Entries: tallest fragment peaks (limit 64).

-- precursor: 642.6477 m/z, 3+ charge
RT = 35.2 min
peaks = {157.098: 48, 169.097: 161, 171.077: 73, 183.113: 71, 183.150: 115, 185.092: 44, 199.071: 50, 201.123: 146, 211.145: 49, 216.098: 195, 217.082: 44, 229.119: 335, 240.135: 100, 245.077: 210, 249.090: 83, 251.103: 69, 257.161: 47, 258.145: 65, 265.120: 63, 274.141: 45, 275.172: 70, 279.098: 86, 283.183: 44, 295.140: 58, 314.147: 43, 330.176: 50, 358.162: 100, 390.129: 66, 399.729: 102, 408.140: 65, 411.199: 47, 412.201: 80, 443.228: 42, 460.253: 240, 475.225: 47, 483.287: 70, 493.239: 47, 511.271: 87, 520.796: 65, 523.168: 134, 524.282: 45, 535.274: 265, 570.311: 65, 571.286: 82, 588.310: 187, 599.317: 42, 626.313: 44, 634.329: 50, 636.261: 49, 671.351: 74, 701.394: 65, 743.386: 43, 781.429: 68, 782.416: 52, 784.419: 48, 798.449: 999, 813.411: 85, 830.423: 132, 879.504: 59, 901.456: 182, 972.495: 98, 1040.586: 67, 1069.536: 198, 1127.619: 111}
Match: IDEYDYSK[+114.0429]PIQGQQK (0.99)
Chemical formula: C84H128N22O30
Error: +2.4 ppm
Explained intensity: 57%
Backbone bonds with an ion: 9 of 14
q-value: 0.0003
Protein: Succinate dehydrogenase [ubiquinone] flavoprotein subunit, mitochondrial (SDHA, P31040)
Residues: 601-615
Species: Homo sapiens
Order not fixed by the main ion series: I1-D2, Y4-Y6, G12-Q13, Q14-K15
Assignments: int. PI-CO at 183.150, a2 at 201.123, int. PI at 211.145, int. DE-CO at 217.082, b2 at 229.119, int. DE at 245.077, int. YS at 251.103, y2-H2O at 257.161, y2-NH3 at 258.145, y2 at 275.172, int. YD at 279.098, int. QGQ at 314.147, int. SK[+114.0429] at 330.176, b3 at 358.162, int. DEY-H2O at 390.129, y7²⁺ at 399.729, int. DEY at 408.140, y4-NH3 at 443.228, y4 at 460.253, int. YSK[+114.0429] at 493.239, y8²⁺ at 520.796, int. DEYD at 523.168, int. PIQGQ at 524.282, y5-NH3 at 571.286, y5 at 588.310, y6 at 701.394, y7-NH3 at 781.429, y7 at 798.449, y8 at 1040.586, y9 at 1127.619

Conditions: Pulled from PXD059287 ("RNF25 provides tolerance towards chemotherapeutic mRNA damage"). The sample is from Homo sapiens. The sample: strain: HAP1; material: cells; dose: 5 µM; time: 4 hours; extract: diGly (ubiquitin remnant) peptide enrichment. The protease here was trypsin. Fragmentation: HCD; instrument: Q Exactive Plus.